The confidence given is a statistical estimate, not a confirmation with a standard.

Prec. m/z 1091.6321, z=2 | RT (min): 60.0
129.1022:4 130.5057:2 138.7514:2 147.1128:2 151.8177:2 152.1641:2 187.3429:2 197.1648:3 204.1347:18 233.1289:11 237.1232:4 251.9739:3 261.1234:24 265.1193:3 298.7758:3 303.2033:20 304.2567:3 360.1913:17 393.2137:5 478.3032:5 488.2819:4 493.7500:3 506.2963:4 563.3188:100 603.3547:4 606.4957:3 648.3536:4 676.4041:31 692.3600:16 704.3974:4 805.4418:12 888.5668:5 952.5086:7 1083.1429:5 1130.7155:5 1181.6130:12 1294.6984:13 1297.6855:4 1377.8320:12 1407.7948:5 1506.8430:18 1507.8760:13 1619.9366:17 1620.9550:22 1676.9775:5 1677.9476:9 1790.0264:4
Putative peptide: KTYIGEIFTQILVLPYVGK (confidence 0.99)
Monoisotopic mass: 2181.2449 Da
Bonds covered: 14 of 18
Source protein: Serpin B6 (SERPINB6, P35237)
Neutral mass: 2181.250 Da
Stretches of unproven order: K1-Y3, T9-Q10, P15-Y16
Assigned peaks: 147.1128: y1; 204.1347: y2; 303.2033: y3; 676.4041: y6; 888.5668: y8; 1377.8320: y12; 1676.9775: y15; 1790.0264: y16; 393.2137: b3; 506.2963: b4; 563.3188: b5; 692.3600: b6; 805.4418: b7; 952.5086: b8; 1181.6130: b10; 1294.6984: b11; 1407.7948: b12; 704.3974: b12++; 1506.8430: b13; 1619.9366: b14; 129.1022: y1-H2O; 488.2819: b4-H2O; 478.3032: a4; 233.1289: int(PY-CO); 237.1232: int(TY-CO); 261.1234: int(PY); 265.1193: int(TY); 360.1913: int(PYV)

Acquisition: Taxonomy: Homo sapiens. Proteins were proteolysed with trypsin. Tandem mass spectra were obtained by HCD.